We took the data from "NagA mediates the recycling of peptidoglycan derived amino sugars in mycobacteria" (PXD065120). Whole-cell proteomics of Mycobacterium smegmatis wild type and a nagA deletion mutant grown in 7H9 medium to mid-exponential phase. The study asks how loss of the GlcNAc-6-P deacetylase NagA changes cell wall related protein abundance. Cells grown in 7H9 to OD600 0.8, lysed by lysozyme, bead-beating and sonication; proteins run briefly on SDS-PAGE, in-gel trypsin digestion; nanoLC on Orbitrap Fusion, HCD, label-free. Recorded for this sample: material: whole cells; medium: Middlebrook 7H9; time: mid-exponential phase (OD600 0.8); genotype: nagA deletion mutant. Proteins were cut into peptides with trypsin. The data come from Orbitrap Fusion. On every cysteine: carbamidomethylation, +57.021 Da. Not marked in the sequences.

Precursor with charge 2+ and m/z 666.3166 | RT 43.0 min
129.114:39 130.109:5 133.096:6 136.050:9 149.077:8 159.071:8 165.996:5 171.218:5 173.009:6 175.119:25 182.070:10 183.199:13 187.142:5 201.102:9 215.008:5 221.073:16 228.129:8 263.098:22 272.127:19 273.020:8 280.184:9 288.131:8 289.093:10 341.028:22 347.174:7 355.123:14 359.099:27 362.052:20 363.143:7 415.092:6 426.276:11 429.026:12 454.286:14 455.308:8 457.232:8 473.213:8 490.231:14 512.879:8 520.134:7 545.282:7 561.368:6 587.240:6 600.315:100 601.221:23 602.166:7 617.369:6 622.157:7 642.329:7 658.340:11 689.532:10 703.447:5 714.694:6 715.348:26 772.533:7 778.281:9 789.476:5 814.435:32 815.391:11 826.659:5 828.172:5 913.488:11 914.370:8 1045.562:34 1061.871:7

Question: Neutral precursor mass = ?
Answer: Taking the proton mass 1.00728 off the m/z and then multiplying by 2 gives 1330.619 Da.

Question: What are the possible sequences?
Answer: {"GVDM[Oxidation]VVDPVGGDR": "very strong, 99%"}

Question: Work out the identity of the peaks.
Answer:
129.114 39 Imm-R
130.109 5 none
133.096 6 none
136.050 9 none
149.077 8 none
159.071 8 none
165.996 5 none
171.218 5 none
173.009 6 none
175.119 25 y1
182.070 10 none
183.199 13 none
187.142 5 none
201.102 9 none
215.008 5 none
221.073 16 none
228.129 8 none
263.098 22 none
272.127 19 b3
273.020 8 none
280.184 9 none
288.131 8 none
289.093 10 none
341.028 22 none
347.174 7 y3
355.123 14 none
359.099 27 none
362.052 20 none
363.143 7 none
415.092 6 none
426.276 11 none
429.026 12 none
454.286 14 none
455.308 8 none
457.232 8 y9^2
473.213 8 none
490.231 14 none
512.879 8 none
520.134 7 none
545.282 7 none
561.368 6 none
587.240 6 none
600.315 100 y6
601.221 23 none
602.166 7 none
617.369 6 none
622.157 7 none
642.329 7 none
658.340 11 none
689.532 10 none
703.447 5 none
714.694 6 none
715.348 26 y7
772.533 7 none
778.281 9 none
789.476 5 none
814.435 32 y8
815.391 11 none
826.659 5 none
828.172 5 none
913.488 11 y9
914.370 8 none
1045.562 34 none
1061.871 7 none

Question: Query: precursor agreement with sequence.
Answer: Expected m/z 666.3166; deviation -0.1 ppm.

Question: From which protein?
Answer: NADPH quinone oxidoreductase FadB4 (fadB4, I7FI49), residues 206 to 218.